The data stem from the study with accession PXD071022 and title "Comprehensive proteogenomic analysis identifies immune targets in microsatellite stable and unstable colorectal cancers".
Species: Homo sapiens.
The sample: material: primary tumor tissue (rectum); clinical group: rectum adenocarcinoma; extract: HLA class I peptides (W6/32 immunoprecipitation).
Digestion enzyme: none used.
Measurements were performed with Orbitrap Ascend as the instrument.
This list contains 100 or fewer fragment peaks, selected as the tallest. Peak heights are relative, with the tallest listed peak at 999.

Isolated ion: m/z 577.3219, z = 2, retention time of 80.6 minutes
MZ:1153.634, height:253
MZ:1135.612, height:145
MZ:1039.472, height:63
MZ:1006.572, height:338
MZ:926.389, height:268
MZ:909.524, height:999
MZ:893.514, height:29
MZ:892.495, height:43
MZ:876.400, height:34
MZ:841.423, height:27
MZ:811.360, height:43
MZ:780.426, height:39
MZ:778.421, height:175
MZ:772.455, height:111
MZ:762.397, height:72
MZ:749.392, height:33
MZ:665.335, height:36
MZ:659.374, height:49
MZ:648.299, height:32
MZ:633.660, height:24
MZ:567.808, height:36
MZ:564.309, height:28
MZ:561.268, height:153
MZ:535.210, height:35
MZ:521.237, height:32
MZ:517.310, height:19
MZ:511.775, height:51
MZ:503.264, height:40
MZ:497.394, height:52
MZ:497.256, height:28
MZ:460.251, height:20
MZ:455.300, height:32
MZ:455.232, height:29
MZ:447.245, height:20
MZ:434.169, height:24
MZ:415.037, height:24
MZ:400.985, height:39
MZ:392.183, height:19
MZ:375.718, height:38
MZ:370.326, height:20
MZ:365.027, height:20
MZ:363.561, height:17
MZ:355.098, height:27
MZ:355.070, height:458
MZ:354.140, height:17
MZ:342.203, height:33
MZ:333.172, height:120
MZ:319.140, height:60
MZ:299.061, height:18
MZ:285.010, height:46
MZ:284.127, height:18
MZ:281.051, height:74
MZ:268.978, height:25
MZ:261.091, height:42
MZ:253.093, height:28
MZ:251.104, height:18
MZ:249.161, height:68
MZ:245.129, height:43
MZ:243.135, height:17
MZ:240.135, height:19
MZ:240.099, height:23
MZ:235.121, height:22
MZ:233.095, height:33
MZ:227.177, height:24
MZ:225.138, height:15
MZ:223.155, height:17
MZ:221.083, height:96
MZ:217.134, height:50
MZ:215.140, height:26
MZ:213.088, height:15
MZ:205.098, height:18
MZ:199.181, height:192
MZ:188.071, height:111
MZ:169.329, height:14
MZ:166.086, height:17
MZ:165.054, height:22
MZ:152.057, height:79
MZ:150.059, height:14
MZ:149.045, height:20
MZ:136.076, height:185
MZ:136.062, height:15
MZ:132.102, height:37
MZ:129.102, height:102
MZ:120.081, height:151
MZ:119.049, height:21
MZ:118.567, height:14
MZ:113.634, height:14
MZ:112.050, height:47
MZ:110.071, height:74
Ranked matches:
#1 FPHLREEIL (confident)
Modified residues: none
Formula: C54H84N14O14
Monoisotopic mass: 1152.6291 Da
Error: +0.1 ppm
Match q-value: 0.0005
Neutral mass: 1152.629 Da
Residues the ladder does not order: R5-E6
Interpreted peaks:
  110.071 H immonium
  120.081 F immonium
  132.102 y1
  217.134 a2
  245.129 b2
  455.232 b7^2
  511.775 b8^2
  659.374 y5
  762.397 b6-18
  772.455 y6
  780.426 b6
  892.495 y7-17
  909.524 y7
  1006.572 y8
  1153.634 prec
Apparently also in the isolation window: IIDYLTDHY (2+), giving b2 227.177, y2 319.140, b3 342.203, y3 434.169, y5 648.299, y6 811.360, y7 926.389, y8 1039.472